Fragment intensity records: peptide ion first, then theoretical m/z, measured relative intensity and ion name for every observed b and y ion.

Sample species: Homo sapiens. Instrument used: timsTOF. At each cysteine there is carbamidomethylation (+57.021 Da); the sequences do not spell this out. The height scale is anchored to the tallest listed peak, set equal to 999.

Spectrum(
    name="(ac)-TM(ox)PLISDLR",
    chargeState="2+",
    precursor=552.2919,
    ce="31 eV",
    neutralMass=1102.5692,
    peakList=[
    (288.203, 817, "y2"),
    (403.230, 586, "y3"),
    (603.346, 379, "y5"),
    (614.322, 561, "b5"),
    (701.354, 217, "b6"),
    (716.430, 384, "y6"),
    (960.518, 999, "y8")
]
)

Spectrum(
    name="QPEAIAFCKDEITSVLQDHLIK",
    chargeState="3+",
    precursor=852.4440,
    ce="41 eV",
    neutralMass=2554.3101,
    peakList=[
    (373.281, 714, "y3"),
    (433.758, 837, "y7²⁺"),
    (510.340, 380, "y4"),
    (523.260, 285, "b9²⁺"),
    (539.282, 438, "b5"),
    (577.332, 999, "y10²⁺"),
    (625.367, 828, "y5"),
    (645.295, 457, "b11²⁺"),
    (753.425, 476, "y6"),
    (757.388, 380, "b7"),
    (866.509, 771, "y7"),
    (899.972, 561, "y15²⁺"),
    (1009.025, 552, "y17²⁺"),
    (1052.610, 342, "y9"),
    (1153.658, 790, "y10")
]
)

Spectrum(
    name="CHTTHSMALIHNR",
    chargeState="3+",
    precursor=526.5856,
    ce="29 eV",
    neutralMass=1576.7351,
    peakList=[
    (289.162, 196, "y2"),
    (298.097, 193, "b2"),
    (319.129, 153, "b5²⁺"),
    (326.698, 115, "y5²⁺"),
    (362.217, 120, "y6²⁺"),
    (362.645, 459, "b6²⁺"),
    (399.145, 269, "b3"),
    (426.221, 771, "y3"),
    (427.737, 77, "y7²⁺"),
    (428.165, 293, "b7²⁺"),
    (463.684, 421, "b8²⁺"),
    (471.253, 115, "y8²⁺"),
    (500.192, 113, "b4"),
    (520.226, 96, "b9²⁺"),
    (539.305, 999, "y4"),
    (539.782, 187, "y9²⁺"),
    (590.306, 171, "y10²⁺"),
    (637.251, 251, "b5"),
    (640.830, 155, "y11²⁺"),
    (652.389, 818, "y5"),
    (709.359, 78, "y12²⁺"),
    (723.426, 676, "y6"),
    (724.283, 181, "b6"),
    (854.466, 334, "y7"),
    (855.324, 51, "b7"),
    (926.361, 170, "b8"),
    (941.499, 394, "y8"),
    (1039.445, 85, "b9"),
    (1078.557, 86, "y9"),
    (1152.529, 64, "b10")
]
)

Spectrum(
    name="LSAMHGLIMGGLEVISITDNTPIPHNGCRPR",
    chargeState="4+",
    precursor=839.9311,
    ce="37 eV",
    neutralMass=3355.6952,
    peakList=[
    (534.770, 999, "b11²⁺"),
    (597.281, 590, "b6"),
    (645.325, 557, "y5"),
    (655.833, 523, "b13²⁺"),
    (705.368, 409, "b14²⁺"),
    (710.365, 329, "b7"),
    (761.910, 543, "b15²⁺"),
    (823.449, 496, "b8"),
    (954.490, 235, "b9"),
    (1011.511, 409, "b10"),
    (1068.533, 288, "b11"),
    (1088.550, 684, "y19²⁺"),
    (1181.617, 208, "b12"),
    (1310.660, 74, "b13"),
    (1409.728, 60, "b14")
]
)